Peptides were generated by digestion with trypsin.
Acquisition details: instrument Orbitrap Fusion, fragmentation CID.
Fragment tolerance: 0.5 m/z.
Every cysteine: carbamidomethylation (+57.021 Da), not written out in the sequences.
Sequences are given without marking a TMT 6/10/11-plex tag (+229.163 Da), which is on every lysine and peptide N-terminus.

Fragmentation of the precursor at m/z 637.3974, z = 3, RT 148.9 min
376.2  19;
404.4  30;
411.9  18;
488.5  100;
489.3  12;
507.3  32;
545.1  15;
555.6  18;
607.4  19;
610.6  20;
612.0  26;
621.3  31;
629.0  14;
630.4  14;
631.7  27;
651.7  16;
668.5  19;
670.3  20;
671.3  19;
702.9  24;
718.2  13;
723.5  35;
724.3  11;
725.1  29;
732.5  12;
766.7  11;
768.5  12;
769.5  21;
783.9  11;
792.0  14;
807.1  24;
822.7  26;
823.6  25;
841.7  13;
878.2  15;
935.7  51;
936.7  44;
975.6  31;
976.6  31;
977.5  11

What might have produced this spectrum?
VLPALVIPAHYMK
Certainty: secure

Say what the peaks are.
m/z 376.2: y1
m/z 404.4: y4 2+
m/z 411.9: b6 2+
m/z 488.5: y6 2+
m/z 507.3: y2
m/z 545.1: y7 2+
m/z 610.6: b4
m/z 612.0: b10-H2O 2+
m/z 621.3: b10 2+
m/z 631.7: precursor-H2O 3+
m/z 670.3: y3
m/z 702.9: b11 2+
m/z 723.5: b5
m/z 724.3: b5 13C
m/z 792.0: y12 2+
m/z 822.7: b6
m/z 935.7: b7
m/z 975.6: y6